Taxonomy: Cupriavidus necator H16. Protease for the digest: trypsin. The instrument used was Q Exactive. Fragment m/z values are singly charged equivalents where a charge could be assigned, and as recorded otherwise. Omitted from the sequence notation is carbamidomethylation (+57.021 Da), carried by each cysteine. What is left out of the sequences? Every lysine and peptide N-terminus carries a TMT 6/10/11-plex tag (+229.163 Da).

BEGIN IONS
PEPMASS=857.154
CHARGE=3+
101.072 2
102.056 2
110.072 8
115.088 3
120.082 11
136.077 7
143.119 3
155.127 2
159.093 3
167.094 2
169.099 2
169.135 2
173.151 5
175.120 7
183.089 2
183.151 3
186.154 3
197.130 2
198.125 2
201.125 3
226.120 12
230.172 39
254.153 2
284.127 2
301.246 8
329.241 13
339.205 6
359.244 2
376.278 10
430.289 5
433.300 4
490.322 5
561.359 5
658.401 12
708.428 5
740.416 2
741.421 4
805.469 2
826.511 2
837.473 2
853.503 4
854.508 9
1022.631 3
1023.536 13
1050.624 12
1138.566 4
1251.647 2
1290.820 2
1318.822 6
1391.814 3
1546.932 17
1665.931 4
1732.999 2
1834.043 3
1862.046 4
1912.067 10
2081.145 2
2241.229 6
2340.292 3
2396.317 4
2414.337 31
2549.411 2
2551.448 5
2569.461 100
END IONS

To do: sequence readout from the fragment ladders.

The precursor appears at m/z 857.154 with charge 3+; its neutral mass is 2568.440 Da.

We read the y series from the C-terminus, starting from water plus a proton (19.018):
y1 376.278: +357.260 = K(+229.16)
y2 433.300: +57.022 = G
y3 490.322: +57.022 = G
y4 561.359: +71.037 = A
y5 708.428: +147.069 = F
y6 837.473: +129.045 = E
y 1023.536: +186.063 = possibly W, or A + D, or E + G
y 1138.566: +115.030 = D
y 1251.647: +113.081 = L/I
y 1665.931: +414.284 = possibly G + K(+229.16)
y 1912.067: +246.136 = possibly F + V
y 2241.229: +329.162 = a stretch that the mass alone does not identify
From the last y ion to the whole peptide (MH+): 328.22 = V with the terminal +229.16

Stepping through the b ions from the N-terminus, beginning from a proton (1.007):
b1 329.241: +328.234 = V with the terminal +229.16
b2 430.289: +101.048 = T
b4 658.401: +228.112 = possibly D + L/I, or E + V, or M + P
b5 805.469: +147.068 = F
b 1318.822: +513.353 = possibly K(+229.16) + R
b 1546.932: +228.110 = possibly D + L/I, or E + V, or M + P
b 1732.999: +186.067 = possibly W, or A + D, or E + G
b 1862.046: +129.047 = E

From b 805.469, y 1665.931 and the neutral mass: 99.05 = V

What the steps support is VT<228.112>FV<414.284>LD<186.067>EFAGGK; they leave the rest open. I and L are not distinguished.

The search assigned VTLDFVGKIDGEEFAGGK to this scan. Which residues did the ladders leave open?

228.112: LD, 228.111 by calculation
414.284: GK(+229.16), 414.279 by calculation
186.067: GE, 186.064 by calculation
Calculated mass 2568.441 Da; observed 2568.440 Da.

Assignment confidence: very strong
Ions assigned: y1 = 376.278, y2 = 433.300, y3 = 490.322, y4 = 561.359, y5 = 708.428, y6 = 837.473, y8 = 1023.536, y9 = 1138.566, y10 = 1251.647, y12 = 1665.931, y14 = 1912.067, y17 = 2241.229, b1 = 329.241, b2 = 430.289, b4 = 658.401, b5 = 805.469, b8 = 1318.822, b10 = 1546.932, b12 = 1732.999, b13 = 1862.046, a1 = 301.246, a8 = 1290.820, a13 = 1834.043, p = 2569.461, imm. E = 102.056, imm. F = 120.082, tag ion = 230.172